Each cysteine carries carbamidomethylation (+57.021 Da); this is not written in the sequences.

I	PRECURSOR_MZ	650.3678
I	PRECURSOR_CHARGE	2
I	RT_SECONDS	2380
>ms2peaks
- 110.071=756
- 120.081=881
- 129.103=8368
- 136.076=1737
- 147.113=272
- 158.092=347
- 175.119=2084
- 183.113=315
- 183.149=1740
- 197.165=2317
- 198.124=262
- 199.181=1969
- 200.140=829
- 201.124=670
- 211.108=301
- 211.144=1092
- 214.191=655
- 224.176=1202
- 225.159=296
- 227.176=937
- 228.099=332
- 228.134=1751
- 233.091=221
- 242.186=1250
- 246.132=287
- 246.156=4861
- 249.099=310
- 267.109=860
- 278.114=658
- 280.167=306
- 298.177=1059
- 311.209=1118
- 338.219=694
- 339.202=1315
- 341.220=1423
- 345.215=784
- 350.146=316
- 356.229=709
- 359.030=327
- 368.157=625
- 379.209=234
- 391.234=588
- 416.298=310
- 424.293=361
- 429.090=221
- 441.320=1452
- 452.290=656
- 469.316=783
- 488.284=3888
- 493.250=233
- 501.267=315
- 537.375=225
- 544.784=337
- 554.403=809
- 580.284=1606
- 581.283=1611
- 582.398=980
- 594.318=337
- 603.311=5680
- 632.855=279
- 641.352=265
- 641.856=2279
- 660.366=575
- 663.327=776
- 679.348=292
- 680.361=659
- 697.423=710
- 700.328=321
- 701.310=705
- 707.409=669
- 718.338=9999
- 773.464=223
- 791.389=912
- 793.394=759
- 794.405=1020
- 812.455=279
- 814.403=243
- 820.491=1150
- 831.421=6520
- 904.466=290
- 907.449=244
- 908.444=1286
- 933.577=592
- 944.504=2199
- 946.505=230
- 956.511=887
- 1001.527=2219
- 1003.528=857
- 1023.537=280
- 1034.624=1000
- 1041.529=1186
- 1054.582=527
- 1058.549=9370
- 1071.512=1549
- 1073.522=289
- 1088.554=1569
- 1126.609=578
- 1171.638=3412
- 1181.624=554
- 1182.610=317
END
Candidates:
  KINLLN[Deamidated]DLEAR: almost certain
Molecular formula: C56H98N16O19 | Monoisotopic mass: 1298.7194 Da | Precursor error: +1.3 ppm | Share of listed intensity explained: 58% | Bond coverage: 9 of 10 | Protein: Rab11 family-interacting protein 4 (RAB11FIP4, Q86YS3) | Organism: Homo sapiens | Measured neutral mass: 1298.721 Da | Order not fixed by the main ion series: L8-E9
What each peak is: 158.092 [y1-NH3], 175.119 [y1], 199.181 [int. LL-CO], 200.140 [int. IN-CO], 214.191 [a2], 224.176 [b2-H2O], 225.159 [b2-NH3], 227.176 [int. LL], 228.134 [int. IN], 242.186 [b2], 246.156 [y2], 338.219 [b3-H2O], 339.202 [b3-NH3], 341.220 [int. INL], 356.229 [b3], 441.320 [a4], 452.290 [b4-NH3], 469.316 [b4], 488.284 [y4], 554.403 [a5], 582.398 [b5], 603.311 [y5], 641.856 [p-NH3++], 697.423 [b6], 700.328 [y6-H2O], 701.310 [y6-NH3], 718.338 [y6], 812.455 [b7], 814.403 [y7-NH3], 831.421 [y7], 944.504 [y8], 1041.529 [y9-NH3], 1054.582 [b9], 1058.549 [y9], 1171.638 [y10]

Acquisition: The sample derives from Homo sapiens. For digestion, trypsin was used. Spectra were acquired by HCD fragmentation.